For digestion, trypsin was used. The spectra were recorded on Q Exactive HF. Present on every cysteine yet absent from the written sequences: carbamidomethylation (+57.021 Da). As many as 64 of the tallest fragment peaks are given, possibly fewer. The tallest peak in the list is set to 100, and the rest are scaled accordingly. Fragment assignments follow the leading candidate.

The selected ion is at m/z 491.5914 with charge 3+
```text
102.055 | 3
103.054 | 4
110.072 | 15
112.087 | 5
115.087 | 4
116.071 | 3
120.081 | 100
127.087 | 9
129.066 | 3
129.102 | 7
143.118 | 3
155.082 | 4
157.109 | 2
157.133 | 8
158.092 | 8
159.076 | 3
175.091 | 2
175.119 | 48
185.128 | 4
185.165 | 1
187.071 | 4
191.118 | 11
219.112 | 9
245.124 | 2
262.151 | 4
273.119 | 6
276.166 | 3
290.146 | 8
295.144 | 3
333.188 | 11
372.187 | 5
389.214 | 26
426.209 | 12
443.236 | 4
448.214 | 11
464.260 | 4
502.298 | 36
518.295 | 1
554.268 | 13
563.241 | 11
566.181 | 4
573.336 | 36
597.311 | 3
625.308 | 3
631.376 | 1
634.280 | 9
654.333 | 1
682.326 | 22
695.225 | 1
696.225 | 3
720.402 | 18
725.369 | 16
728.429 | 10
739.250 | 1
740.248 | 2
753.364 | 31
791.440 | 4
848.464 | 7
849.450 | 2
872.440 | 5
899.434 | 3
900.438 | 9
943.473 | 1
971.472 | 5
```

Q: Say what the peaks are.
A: 112.09: imm R-17, 120.08: imm F, 127.09: int(PG-28), 129.07: int(AG), 155.08: int(PG), 157.11: y1-18, 157.13: int(AI-28), 158.09: y1-17, 175.12: y1, 185.13: int(AI), 191.12: int(AF-28), 219.11: int(AF), 273.12: y2-17, 290.15: y2, 372.19: y3-17, 389.21: y3, 426.21: b4, 502.30: y4, 554.27: b5, 573.34: y5, 597.31: a6, 625.31: b6, 654.33: a7, 682.33: b7, 720.40: y6, 725.37: a8, 753.36: b8, 791.44: y7, 848.46: y8, 872.44: a9, 900.44: b9, 943.47: a10, 971.47: b10

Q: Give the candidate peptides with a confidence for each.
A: RPGDQAGAFAIVDR 99%

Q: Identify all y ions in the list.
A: y1, y2, y3, y4, y5, y6, y7 and y8.

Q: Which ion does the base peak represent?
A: m/z 120.081 is imm F: the immonium ion of phenylalanine.

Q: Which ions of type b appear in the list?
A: b4, b5, b6, b7, b8, b9 and b10.

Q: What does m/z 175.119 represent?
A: The ion y1 accounts for m/z 175.119: the last residue (R), charge 1+.